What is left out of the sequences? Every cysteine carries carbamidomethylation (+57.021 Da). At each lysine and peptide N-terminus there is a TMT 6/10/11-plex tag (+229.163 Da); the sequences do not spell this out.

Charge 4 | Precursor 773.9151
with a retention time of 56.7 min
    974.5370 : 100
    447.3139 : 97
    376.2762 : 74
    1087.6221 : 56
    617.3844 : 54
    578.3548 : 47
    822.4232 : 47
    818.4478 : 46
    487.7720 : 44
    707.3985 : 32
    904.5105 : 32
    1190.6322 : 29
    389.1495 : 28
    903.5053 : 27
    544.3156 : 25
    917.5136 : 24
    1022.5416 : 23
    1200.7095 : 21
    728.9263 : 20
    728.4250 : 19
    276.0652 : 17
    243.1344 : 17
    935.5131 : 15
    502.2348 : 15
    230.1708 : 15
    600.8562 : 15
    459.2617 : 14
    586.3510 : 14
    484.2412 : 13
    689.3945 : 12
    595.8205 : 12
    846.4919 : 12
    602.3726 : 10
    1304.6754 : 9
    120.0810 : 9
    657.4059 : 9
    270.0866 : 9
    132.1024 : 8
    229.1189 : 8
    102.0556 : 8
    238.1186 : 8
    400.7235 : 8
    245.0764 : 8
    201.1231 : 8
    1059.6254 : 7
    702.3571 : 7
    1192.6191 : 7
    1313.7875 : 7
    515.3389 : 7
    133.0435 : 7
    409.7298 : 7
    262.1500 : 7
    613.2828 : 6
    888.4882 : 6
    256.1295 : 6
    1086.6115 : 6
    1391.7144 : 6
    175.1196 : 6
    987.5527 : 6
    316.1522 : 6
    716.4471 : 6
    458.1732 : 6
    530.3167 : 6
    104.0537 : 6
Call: ATLSSEVGIIICDISNPASLDEMAK 99%
Modified residues: only the fixed ones
Chemical formula: C127[13C]8H228N30[15N]2O45S2
Calculated monoisotopic mass: 3091.6187 Da
Precursor mass error: +4.1 ppm
Organism: Rattus norvegicus
Neutral mass: 3091.631 Da
Residues whose order the peaks leave open: A1-L3, S5-E6, C12-I14, P17-A18
Matched peaks: {"974.5370": "b8", "447.3139": "y2", "376.2762": "y1", "1087.6221": "b9", "578.3548": "y3", "822.4232": "y5", "818.4478": "b6", "707.3985": "y4", "1190.6322": "y9", "389.1495": "int(ICD)", "917.5136": "b7", "1022.5416": "y7", "1200.7095": "b10", "276.0652": "int(CD)", "935.5131": "y6", "502.2348": "int(IICD)", "230.1708": "cleaved tag", "484.2412": "int(PASLD)", "595.8205": "y9^2", "602.3726": "b4", "1304.6754": "y10", "229.1189": "int(EV)", "102.0556": "E immonium", "238.1186": "int(PAS-H2O)", "245.0764": "int(DE)", "201.1231": "int(LS)", "1059.6254": "a9", "1313.7875": "b11", "515.3389": "b3", "133.0435": "C(cam) immonium", "613.2828": "int(PASLDE)", "256.1295": "int(PAS)", "1391.7144": "y11", "316.1522": "int(SEV)", "104.0537": "M immonium"}

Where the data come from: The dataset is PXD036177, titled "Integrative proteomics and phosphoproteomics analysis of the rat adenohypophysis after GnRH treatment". Sample organism: Rattus norvegicus. The sample: material: adenohypophysis; multiplexed conditions: negative control and GnRH (gonadorelin) treated. The proteins were cleaved with trypsin. The instrument in this experiment was Q Exactive HF; ions were fragmented by HCD.